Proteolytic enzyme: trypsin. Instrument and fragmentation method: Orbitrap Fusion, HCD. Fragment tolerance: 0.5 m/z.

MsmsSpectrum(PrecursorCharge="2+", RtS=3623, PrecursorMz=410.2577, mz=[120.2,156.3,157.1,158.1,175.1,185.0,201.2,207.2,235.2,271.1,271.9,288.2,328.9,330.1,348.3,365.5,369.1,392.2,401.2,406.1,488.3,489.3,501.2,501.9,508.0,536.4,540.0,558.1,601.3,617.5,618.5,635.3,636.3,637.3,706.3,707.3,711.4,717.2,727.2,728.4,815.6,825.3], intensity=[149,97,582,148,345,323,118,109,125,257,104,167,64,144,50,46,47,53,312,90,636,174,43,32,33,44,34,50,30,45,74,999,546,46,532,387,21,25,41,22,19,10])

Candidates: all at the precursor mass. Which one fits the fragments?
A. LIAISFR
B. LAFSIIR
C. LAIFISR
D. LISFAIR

Option B, LAFSIIR. Count of matched b and y ions: 2 for A, 7 for B, 5 for C and 3 for D.

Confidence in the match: 99%
Marked peaks: y5 at 635.3, y4 at 488.3, a2 at 157.1, y5 M+1 at 636.3, y6 at 706.3, y1 at 175.1, b2 at 185.0, y2-NH3 at 271.1, y4 M+1 at 489.3, y2 at 288.2, imm. F at 120.2